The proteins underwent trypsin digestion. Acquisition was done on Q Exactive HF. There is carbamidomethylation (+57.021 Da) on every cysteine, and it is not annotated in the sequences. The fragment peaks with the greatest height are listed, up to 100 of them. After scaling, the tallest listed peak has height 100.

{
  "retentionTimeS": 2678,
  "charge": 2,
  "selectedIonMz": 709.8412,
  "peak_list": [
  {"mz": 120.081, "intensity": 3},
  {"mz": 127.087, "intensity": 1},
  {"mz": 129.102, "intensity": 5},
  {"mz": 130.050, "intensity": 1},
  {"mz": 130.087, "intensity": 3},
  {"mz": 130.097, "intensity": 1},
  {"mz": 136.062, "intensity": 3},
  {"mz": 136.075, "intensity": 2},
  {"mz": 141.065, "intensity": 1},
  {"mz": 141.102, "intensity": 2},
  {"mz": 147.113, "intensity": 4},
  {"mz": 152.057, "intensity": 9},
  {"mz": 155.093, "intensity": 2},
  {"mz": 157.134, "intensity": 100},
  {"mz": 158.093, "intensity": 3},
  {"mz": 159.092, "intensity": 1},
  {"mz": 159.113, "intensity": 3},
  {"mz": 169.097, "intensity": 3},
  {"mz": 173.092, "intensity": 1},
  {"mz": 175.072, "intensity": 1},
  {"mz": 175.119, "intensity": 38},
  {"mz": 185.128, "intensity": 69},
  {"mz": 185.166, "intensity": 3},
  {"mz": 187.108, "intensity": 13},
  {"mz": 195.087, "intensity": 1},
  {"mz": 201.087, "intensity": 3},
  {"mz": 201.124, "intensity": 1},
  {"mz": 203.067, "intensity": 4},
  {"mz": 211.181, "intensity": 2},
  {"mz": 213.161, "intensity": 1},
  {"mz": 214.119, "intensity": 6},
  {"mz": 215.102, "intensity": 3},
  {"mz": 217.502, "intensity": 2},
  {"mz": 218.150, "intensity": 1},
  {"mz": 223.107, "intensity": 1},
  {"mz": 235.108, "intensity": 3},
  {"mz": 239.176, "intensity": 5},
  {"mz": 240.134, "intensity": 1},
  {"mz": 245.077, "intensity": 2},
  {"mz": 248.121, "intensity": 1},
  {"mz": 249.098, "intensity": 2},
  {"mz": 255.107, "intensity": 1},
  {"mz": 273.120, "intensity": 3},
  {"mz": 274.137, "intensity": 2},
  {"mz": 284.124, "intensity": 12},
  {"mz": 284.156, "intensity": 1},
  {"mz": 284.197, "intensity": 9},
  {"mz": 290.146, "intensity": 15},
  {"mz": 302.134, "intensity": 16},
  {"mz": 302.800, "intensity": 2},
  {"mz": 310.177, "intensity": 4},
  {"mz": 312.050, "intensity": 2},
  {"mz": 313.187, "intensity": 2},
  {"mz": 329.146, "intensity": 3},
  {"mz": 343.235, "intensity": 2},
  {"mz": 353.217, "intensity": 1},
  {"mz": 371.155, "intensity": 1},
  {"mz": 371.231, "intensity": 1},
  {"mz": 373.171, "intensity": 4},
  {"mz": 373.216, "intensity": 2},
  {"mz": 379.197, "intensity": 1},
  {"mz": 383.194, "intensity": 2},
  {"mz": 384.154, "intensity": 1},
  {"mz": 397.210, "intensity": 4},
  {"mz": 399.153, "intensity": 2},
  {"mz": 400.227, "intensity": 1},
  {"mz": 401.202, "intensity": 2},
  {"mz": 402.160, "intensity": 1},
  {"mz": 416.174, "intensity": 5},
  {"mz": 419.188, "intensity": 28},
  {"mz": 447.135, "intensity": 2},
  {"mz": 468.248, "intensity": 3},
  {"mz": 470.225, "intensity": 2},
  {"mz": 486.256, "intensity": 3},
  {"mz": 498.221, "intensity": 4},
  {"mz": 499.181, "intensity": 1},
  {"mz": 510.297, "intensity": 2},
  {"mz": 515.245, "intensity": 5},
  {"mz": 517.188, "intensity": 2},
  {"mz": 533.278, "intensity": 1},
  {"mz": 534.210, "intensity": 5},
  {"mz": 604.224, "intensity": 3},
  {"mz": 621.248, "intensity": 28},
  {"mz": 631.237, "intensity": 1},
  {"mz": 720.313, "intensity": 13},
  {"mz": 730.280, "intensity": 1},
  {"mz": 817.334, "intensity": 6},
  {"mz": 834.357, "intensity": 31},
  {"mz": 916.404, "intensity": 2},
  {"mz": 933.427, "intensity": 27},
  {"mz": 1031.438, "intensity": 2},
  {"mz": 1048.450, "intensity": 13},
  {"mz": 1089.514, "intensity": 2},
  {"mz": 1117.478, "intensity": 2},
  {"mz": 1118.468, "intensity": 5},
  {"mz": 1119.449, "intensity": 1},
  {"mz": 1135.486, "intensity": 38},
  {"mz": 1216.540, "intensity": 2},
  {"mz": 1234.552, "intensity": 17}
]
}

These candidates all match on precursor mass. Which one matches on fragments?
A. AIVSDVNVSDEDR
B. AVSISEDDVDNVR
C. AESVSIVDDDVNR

The answer is A.

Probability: 99%
Matched peaks:
| m/z | ion |
|---|---|
| 157.134 | a2 |
| 158.093 | y1-17 |
| 159.113 | int VS-28 |
| 169.097 | int VS-18 |
| 175.072 | int SD-28 |
| 175.119 | y1 |
| 185.128 | b2 |
| 185.166 | int IV-28 |
| 187.108 | int VS |
| 203.067 | int SD |
| 213.161 | int IV |
| 214.119 | int VN |
| 215.102 | int DV |
| 245.077 | int DE |
| 273.120 | y2-17 |
| 284.124 | int VSD-18 |
| 284.197 | b3 |
| 290.146 | y2 |
| 302.134 | int VSD |
| 313.187 | int VNV |
| 329.146 | int DVN |
| 343.235 | a4 |
| 353.217 | b4-18 |
| 371.231 | b4 |
| 401.202 | int VSDV |
| 402.160 | y3-17 |
| 416.174 | int SDVN |
| 419.188 | y3 |
| 447.135 | int SDED |
| 468.248 | b5-18 |
| 486.256 | b5 |
| 517.188 | y4-17 |
| 534.210 | y4 |
| 604.224 | y5-17 |
| 621.248 | y5 |
| 720.313 | y6 |
| 817.334 | y7-17 |
| 834.357 | y7 |
| 916.404 | y8-17 |
| 933.427 | y8 |
| 1048.450 | y9 |
| 1117.478 | y10-18 |
| 1118.468 | y10-17 |
| 1135.486 | y10 |
| 1216.540 | y11-18 |
| 1234.552 | y11 |